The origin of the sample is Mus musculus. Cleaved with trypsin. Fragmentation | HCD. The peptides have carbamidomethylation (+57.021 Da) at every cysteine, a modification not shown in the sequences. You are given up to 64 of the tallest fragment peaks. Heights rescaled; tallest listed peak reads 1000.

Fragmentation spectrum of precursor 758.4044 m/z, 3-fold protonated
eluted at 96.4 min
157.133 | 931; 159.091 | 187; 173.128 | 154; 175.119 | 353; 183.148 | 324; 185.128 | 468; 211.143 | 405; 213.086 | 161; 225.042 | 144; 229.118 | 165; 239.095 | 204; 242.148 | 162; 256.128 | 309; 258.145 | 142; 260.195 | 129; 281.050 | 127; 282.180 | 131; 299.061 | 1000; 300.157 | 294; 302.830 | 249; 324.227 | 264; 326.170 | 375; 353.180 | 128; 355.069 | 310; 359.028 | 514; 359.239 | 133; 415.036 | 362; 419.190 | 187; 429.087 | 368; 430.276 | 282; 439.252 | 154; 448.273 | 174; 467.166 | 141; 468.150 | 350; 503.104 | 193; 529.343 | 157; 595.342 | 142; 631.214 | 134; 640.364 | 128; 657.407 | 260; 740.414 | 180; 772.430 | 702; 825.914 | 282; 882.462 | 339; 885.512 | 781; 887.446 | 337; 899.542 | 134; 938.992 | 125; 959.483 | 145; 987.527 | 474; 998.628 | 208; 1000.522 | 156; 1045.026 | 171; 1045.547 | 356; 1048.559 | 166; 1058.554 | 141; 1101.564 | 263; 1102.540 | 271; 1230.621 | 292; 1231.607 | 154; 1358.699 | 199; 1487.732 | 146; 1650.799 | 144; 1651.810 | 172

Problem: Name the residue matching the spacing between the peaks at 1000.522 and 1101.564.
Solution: Spacing 101.042 -> threonine (T), residue mass 101.048.

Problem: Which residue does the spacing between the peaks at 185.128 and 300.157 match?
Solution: The spacing comes out at 115.029. That corresponds to aspartate (D), residue mass 115.027.

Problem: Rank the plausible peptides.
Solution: ALDPLLYEKETLEYFSTLK
P(correct): 99%

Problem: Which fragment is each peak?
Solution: 157.13 -> a2; 185.13 -> b2; 260.20 -> y2; 300.16 -> b3; 324.23 -> int. PLL; 326.17 -> int. LDP; 439.25 -> int. LDPL; 448.27 -> y4; 595.34 -> y5; 825.91 -> y13 2+; 882.46 -> y14 2+; 887.45 -> y7; 938.99 -> y15 2+; 987.53 -> y16 2+; 1000.52 -> y8; 1045.03 -> y17 2+; 1101.56 -> y9; 1230.62 -> y10; 1358.70 -> y11; 1487.73 -> y12; 1650.80 -> y13; 1651.81 -> y13 13C

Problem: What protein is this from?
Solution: Geranylgeranyl transferase type-2 subunit alpha (Rabggta, Q9JHK4), residues 394 to 412.

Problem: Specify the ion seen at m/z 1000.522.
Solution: m/z 1000.522: y8, the last 8 residues (LEYFSTLK), charge 1+.

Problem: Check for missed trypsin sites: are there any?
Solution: After K9; 1 in total.